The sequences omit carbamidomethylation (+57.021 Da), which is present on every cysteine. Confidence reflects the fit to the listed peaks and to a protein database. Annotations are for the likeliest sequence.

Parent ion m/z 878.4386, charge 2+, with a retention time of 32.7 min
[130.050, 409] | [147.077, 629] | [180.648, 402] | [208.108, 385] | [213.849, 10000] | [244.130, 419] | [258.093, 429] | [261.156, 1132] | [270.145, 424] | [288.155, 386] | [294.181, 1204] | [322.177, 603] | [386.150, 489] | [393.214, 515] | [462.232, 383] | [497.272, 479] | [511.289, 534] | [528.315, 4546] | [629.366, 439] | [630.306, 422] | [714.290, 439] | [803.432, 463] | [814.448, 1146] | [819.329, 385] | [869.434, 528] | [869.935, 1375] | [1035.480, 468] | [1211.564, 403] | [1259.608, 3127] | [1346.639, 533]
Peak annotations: 208.108 [b2-H2O] | 244.130 [y2-NH3] | 258.093 [int PC] | 261.156 [y2] | 322.177 [b3-NH3] | 386.150 [int PCQ] | 393.214 [b4-NH3] | 497.272 [b5] | 511.289 [y5-NH3] | 528.315 [y5] | 629.366 [y6] | 630.306 [y12++] | 803.432 [y8] | 869.434 [precursor-H2O++] | 1259.608 [y12] | 1346.639 [y13]
Putative peptide: QPLASPCQASSTPGLNK
Conf.: 0.90
Elemental formula: C73H122N22O26S; Calculated monoisotopic mass: 1754.8621 Da; Matched intensity: 45%; Backbone bonds with an ion: 6 of 16; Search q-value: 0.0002; Species: Homo sapiens

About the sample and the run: Conditions of this sample: material: SDS-PAGE gel band of immunoprecipitate; treatment: immunoprecipitation with monoclonal antibody; extract: antibody pull-down, in-gel digest. Protease for the digest: trypsin. Method used for fragmentation: HCD.